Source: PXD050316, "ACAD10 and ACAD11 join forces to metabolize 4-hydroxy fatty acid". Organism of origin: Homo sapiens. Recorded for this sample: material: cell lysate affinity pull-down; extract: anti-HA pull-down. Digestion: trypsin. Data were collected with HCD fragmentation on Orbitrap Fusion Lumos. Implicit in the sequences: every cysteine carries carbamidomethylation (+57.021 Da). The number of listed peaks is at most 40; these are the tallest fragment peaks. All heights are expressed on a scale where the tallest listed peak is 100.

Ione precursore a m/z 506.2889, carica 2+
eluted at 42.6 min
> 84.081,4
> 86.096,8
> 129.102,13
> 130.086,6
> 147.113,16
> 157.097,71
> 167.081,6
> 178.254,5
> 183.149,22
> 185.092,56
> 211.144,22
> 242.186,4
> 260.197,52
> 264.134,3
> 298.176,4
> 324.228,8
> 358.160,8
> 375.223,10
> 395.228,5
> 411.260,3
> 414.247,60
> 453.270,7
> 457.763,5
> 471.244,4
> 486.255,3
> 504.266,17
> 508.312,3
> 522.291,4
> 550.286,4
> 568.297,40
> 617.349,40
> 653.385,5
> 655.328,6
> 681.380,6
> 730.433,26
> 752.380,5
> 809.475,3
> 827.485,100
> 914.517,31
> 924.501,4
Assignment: PSPLIEDLK
ID confidence: near certain
Molecular formula: C46H78N10O15
Monoisotopic mass: 1010.5648 Da
Taxon: Homo sapiens
Fragment annotation: 84.08 [imm. K-17], 86.10 [imm. L/I], 129.10 [y1-18], 130.09 [y1-17], 147.11 [y1], 157.10 [a2], 167.08 [b2-18], 183.15 [int PL-28], 185.09 [b2], 211.14 [int PL], 242.19 [y2-18], 260.20 [y2], 264.13 [b3-18], 298.18 [int SPL], 324.23 [int PLI], 358.16 [int IED], 375.22 [y3], 395.23 [b4], 411.26 [int SPLI], 414.25 [y7(2+)], 453.27 [int PLIE], 457.76 [y8(2+)], 471.24 [int LIED], 486.26 [y4-18], 504.27 [y4], 508.31 [b5], 568.30 [int PLIED], 617.35 [y5], 681.38 [int PLIEDL], 730.43 [y6], 752.38 [b7], 809.48 [y7-18], 827.49 [y7], 914.52 [y8]